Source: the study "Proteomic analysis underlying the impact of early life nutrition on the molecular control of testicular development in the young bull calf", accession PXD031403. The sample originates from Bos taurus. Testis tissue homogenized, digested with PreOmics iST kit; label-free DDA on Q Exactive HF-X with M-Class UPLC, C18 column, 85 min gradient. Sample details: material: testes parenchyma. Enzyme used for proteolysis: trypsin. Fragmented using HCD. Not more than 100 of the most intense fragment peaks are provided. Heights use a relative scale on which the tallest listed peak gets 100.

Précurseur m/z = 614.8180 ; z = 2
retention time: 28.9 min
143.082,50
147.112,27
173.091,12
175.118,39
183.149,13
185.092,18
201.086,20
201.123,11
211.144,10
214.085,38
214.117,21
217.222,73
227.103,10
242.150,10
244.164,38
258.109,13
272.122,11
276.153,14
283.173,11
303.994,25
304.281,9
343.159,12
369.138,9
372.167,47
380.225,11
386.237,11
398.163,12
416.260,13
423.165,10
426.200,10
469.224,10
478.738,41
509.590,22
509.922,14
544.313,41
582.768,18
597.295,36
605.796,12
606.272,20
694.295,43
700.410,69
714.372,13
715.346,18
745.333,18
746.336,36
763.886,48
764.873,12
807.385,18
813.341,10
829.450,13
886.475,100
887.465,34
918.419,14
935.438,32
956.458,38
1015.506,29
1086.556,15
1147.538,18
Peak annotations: 143.082 [b2] | 175.118 [y1] | 214.117 [b3] | 258.109 [AEG internal] | 272.122 [AAE internal] | 343.159 [b4] | 416.260 [y3] | 544.313 [y4] | 700.410 [y6] | 829.450 [y7] | 886.475 [y8] | 1015.506 [y9] | 1086.556 [y10]
Putative peptide: AAAEGEGVQQLR [0.99]
PTMs: none
Elemental formula: C50H85N17O19
Calculated monoisotopic mass: 1227.6208 Da
Matched intensity: 31%
Backbone bonds with an ion: 8 of 11
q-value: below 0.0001
Residues whose order the peaks leave open: G7-V8, Q10-L11